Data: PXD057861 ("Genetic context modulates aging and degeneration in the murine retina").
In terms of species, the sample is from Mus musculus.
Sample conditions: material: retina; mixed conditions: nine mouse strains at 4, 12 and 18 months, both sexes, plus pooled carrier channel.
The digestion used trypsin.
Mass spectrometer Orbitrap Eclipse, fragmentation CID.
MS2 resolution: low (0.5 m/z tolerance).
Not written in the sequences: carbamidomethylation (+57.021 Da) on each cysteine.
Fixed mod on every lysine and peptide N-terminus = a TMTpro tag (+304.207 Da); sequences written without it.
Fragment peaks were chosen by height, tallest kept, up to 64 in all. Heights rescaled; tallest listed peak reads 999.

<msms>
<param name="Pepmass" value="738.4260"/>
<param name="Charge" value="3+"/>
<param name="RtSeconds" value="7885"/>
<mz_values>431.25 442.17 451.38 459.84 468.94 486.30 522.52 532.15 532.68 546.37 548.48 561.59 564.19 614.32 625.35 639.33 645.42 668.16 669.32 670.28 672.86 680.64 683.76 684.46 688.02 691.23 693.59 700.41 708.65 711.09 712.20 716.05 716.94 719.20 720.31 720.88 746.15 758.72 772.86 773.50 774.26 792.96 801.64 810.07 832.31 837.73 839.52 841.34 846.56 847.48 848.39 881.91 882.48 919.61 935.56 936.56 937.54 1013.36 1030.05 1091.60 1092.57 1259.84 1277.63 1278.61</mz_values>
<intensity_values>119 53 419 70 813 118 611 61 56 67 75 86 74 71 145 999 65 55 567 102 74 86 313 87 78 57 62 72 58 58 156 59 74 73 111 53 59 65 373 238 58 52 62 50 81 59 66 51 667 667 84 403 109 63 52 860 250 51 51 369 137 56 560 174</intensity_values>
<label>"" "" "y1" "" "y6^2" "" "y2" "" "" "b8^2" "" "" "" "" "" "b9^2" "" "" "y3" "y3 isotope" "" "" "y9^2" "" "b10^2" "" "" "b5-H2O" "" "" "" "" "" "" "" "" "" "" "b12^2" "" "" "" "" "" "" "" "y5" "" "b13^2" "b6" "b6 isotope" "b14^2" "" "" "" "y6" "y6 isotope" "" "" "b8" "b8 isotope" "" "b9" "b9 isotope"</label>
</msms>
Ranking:
* AGVSVEPFWPGLFAK	secure, 99%
Modifications: only the fixed ones
Molecular formula: C95[13C]14H163N19[15N]4O25
Backbone bonds with an ion: 7 of 14
Protein: Large ribosomal subunit protein P1 (Rplp1, P47955)
Location: 35-49
Residues whose order the peaks leave open: A1-E6, P7-F8, G11-L12